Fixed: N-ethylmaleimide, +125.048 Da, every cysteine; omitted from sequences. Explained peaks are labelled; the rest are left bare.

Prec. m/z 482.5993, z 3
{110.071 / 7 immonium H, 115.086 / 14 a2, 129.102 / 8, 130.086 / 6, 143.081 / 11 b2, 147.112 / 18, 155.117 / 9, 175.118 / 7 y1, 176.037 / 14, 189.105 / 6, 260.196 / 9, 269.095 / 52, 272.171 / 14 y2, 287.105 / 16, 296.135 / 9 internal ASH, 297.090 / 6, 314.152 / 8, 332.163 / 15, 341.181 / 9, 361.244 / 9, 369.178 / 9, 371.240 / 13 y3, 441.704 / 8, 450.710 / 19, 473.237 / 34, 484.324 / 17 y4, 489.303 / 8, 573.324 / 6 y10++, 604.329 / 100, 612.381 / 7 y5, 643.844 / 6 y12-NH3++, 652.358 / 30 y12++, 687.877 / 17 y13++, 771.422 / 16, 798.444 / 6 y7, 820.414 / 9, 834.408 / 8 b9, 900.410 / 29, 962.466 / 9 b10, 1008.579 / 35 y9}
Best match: AAASHPLGEQIVPR
Confidence: 0.99
Competing matches: none in contention
Elemental formula: C63H104N20O19
Precursor mass error: -1.8 ppm
Observed mass: 1444.776 Da
Residues whose order the peaks leave open: A3-S4, P6-L7, G8-E9

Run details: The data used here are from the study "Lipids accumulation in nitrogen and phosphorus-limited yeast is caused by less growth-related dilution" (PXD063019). The study's record names Yarrowia lipolytica and Rhodotorula toruloides. Conditions of this sample: strain: IFO0880; material: cells; method: label-free data-dependent acquisition, Orbitrap Fusion Lumos. Enzyme used for proteolysis: trypsin. Tandem mass spectra were obtained by HCD.